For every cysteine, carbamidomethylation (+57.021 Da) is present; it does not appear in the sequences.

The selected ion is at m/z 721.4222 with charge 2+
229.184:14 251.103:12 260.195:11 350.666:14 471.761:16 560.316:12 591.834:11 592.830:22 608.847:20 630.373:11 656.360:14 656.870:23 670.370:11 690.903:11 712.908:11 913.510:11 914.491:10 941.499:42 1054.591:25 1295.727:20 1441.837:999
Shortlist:
#1 ILNTVRDELQLK: 0.90
Elemental formula: C63H112N18O20
Monoisotopic mass: 1440.8300 Da
Cleavages seen: 5 of 11
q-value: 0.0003
Protein: GT1-family glycosyltransferase (CCNA_00469, A0A0H3C3T2)
Residues: 187-198
Peptide ends: one end was not made by the enzyme
Residues whose order the peaks leave open: I1-D7
Marked peaks:
229.184 14 ?
251.103 12 ?
260.195 11 y2
350.666 14 ?
471.761 16 ?
560.316 12 ?
591.834 11 b10^2
592.830 22 ?
608.847 20 ?
630.373 11 y5
656.360 14 y11-17^2
656.870 23 ?
670.370 11 ?
690.903 11 ?
712.908 11 prec-17^2
913.510 11 a8
914.491 10 ?
941.499 42 b8
1054.591 25 b9
1295.727 20 b11
1441.837 999 prec

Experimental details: Sample source (organism): Caulobacter vibrioides NA1000. The sample: strain: NA1000; material: whole cells. Digested with trypsin. Instrument of acquisition: timsTOF Pro.